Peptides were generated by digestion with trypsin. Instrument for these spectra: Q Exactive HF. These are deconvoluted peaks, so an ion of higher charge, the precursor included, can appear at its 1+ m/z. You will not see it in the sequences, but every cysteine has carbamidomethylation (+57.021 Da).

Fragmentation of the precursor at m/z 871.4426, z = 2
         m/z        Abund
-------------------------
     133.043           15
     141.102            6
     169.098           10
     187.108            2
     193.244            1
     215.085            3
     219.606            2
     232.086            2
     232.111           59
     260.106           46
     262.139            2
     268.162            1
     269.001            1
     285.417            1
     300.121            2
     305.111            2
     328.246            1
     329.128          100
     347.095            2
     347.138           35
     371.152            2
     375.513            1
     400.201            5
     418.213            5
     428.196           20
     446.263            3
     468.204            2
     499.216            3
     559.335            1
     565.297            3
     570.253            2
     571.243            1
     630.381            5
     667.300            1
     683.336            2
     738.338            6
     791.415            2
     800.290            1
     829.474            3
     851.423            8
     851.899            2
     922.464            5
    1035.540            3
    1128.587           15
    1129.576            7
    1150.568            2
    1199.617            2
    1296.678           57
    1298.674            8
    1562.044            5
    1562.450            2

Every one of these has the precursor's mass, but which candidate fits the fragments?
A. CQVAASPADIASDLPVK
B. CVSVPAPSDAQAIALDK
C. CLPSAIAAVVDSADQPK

B (CVSVPAPSDAQAIALDK).

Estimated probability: 99%
Peak annotations: 133.043 a_1, 141.102 PA-CO internal, 169.098 PA internal, 187.108 VS internal, 232.111 a_2, 260.106 b_2, 262.139 y_2, 268.162 VPA internal, 329.128 b_3-H2O, 347.138 b_3, 371.152 APSD internal, 428.196 b_4-H2O, 446.263 y_4, 468.204 PAPSD internal, 499.216 PSDAQ internal, 559.335 y_5, 570.253 PSDAQA internal, 630.381 y_6, 791.415 y_16^2, 829.474 y_8, 1128.587 y_11, 1199.617 y_12, 1296.678 y_13